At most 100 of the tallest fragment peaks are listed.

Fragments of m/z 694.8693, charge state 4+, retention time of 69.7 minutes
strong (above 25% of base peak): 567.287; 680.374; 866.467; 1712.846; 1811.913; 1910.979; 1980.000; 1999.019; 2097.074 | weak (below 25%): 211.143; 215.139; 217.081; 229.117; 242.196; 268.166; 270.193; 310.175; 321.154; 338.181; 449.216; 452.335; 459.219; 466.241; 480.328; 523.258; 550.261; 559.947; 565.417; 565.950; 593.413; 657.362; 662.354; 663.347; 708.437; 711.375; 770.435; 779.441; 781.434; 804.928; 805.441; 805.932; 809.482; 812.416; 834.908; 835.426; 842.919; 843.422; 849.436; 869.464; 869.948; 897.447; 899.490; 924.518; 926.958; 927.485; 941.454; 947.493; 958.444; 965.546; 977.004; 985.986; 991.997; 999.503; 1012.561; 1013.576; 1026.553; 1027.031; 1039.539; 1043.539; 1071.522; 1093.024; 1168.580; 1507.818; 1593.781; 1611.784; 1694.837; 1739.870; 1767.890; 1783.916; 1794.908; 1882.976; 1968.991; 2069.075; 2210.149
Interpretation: RIPLIDTDDETGRETVVSVITQYR
ID confidence: firm
Lower-ranked matches: none in contention
Theoretical neutral mass: 2775.4403 Da | Mass error: +2.8 ppm | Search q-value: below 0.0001 | Protein: CBS domain-containing protein (SMACR_07041, A0A8S8ZXC3) | Organism: Sordaria macrospora | Order not shown by the fragments: R1-I2, P3-L4, G12-E14, Y23-R24
Ions assigned: 1980.00 -> b_18-H2O, 680.37 -> y_5, 567.29 -> y_4, 1811.91 -> b_16, 866.47 -> y_7, 1910.98 -> b_17, 1712.85 -> b_15, 2097.07 -> b_19, 1783.92 -> a_16, 2069.08 -> a_19, 1694.84 -> b_15-H2O, 708.44 -> b_6, 779.44 -> y_6, 480.33 -> b_4, 1882.98 -> a_17, 593.41 -> b_5, 1794.91 -> b_16-NH3, 466.24 -> y_3, 1039.54 -> b_9, 965.55 -> y_8, 924.52 -> b_8, 1611.78 -> b_14, 338.18 -> y_2, 270.19 -> b_2, 999.50 -> b_18(2+), 1168.58 -> b_10, 321.15 -> y_2-NH3, 550.26 -> y_4-NH3, 2210.15 -> b_20, 926.96 -> y_16(2+), 565.42 -> a_5, 849.44 -> y_7-NH3, 809.48 -> b_7, 662.35 -> y_5-H2O, 897.45 -> b_16-H2O(2+), 242.20 -> a_2, 452.34 -> a_4, 217.08 -> internal DT, 1507.82 -> y_13, 663.35 -> y_5-NH3, 1593.78 -> b_14-H2O, 449.22 -> y_3-NH3, 869.46 -> y_15(2+), 229.12 -> internal ID, 947.49 -> b_17-NH3(2+), 211.14 -> internal IP, 804.93 -> y_14(2+)
Likely also present: LTSKPSNDDLLEIYALYK, charge 3, m/z 695.04; its peaks: 215.14 -> b_2, 310.18 -> y_2, 657.36 -> y_5, 843.42 -> b_8, 899.49 -> y_7, 958.44 -> b_9, 1071.52 -> b_10

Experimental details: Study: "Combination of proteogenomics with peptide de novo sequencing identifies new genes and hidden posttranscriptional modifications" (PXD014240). The sample is from Sordaria macrospora. The sample: strain: R19027 (wild type); genotype: wild type; genome: PRJNA391581; material: mycelium; time: 7 days; medium: BMM liquid medium; method: trypsin digestion, pH 8. The protease used was trypsin.